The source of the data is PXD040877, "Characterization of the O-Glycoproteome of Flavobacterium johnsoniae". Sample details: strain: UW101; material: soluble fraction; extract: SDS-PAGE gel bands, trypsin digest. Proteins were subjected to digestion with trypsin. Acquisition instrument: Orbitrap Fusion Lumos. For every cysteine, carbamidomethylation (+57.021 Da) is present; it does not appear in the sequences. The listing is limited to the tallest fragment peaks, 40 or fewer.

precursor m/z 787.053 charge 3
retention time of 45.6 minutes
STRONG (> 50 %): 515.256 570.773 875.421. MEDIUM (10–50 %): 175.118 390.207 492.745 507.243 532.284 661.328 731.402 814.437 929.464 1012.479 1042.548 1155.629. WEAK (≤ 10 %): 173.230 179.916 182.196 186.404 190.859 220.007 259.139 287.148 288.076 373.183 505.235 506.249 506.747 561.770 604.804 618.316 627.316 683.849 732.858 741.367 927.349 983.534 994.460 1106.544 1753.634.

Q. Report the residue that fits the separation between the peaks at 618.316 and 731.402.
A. The gap is 113.086, which matches leucine or isoleucine (L/I), residue mass 113.084.

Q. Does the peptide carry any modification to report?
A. Yes. Mods: oxidation on M13.

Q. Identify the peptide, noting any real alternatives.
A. FRLDEVDHQILDM(+15.99)LIDNTR
Probability correct: 0.99

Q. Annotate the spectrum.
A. y1 at 175.118, y2-NH3 at 259.139, b2-NH3 at 287.148, y3-NH3 at 373.183, y3 at 390.207, y4 at 505.235, b8++ at 506.747, b4-NH3 at 515.256, b4 at 532.284, b9-H2O++ at 561.770, b9++ at 570.773, y5 at 618.316, b10++ at 627.316, b5 at 661.328, b11++ at 683.849, y6 at 731.402, b12-NH3++ at 732.858, b12++ at 741.367, y7-CH4SO at 814.437, b7 at 875.421, y8-CH4SO at 929.464, b8-H2O at 994.460, b8 at 1012.479, y9-CH4SO at 1042.548, y9 at 1106.544, y10-CH4SO at 1155.629

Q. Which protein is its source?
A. Transcriptional regulator, AsnC family (Fjoh_2805, A5FG46), residues 4 to 22.

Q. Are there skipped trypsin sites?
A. The enzyme failed to cut after R2, giving a count of 1.